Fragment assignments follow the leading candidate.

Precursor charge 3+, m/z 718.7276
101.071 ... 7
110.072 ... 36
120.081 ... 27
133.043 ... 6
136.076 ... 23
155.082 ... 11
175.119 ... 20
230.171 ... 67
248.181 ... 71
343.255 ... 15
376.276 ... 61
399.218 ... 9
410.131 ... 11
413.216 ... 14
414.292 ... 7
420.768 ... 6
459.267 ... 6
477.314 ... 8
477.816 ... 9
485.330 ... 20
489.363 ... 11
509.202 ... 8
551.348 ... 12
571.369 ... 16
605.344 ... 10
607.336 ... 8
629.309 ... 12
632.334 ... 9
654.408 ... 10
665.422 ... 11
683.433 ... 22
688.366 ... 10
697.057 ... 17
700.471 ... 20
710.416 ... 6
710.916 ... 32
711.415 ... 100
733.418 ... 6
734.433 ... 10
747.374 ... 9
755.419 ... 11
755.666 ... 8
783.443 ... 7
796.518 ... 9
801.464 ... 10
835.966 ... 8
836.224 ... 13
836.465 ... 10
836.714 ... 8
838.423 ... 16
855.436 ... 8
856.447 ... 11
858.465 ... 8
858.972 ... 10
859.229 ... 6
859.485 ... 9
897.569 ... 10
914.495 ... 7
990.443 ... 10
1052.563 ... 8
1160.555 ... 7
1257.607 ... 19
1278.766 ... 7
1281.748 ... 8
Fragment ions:
175.12  y1
632.33  y5
747.37  y6
990.44  y8
1160.56  y10
1257.61  y11
629.31  y11++
343.26  b1
414.29  b2
485.33  b3
683.43  b5
796.52  b6
897.57  b7
1278.77  b11
665.42  b5-H2O
101.07  Imm-Q
230.17  intact tag
Potential peptides:
1) (tmt)-IAAPTITPGLNEDESLQR - 99%
Modifications: a TMT 6/10/11-plex tag on the N-terminus
Chemical formula: C90[13C]4H157N24[15N]O32
Monoisotopic mass: 2153.1531 Da
Intensity explained: 26%
Backbone bonds with an ion: 12 of 17
Observed mass: 2153.161 Da
Termini: one end was not made by the enzyme

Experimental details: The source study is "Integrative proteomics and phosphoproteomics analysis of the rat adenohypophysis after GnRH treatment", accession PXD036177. Sampled organism(s): Rattus norvegicus. Recorded for this sample: material: adenohypophysis; multiplexed conditions: negative control and GnRH (gonadorelin) treated. Digestion enzyme: trypsin. Instrument: Q Exactive HF; fragmentation: HCD.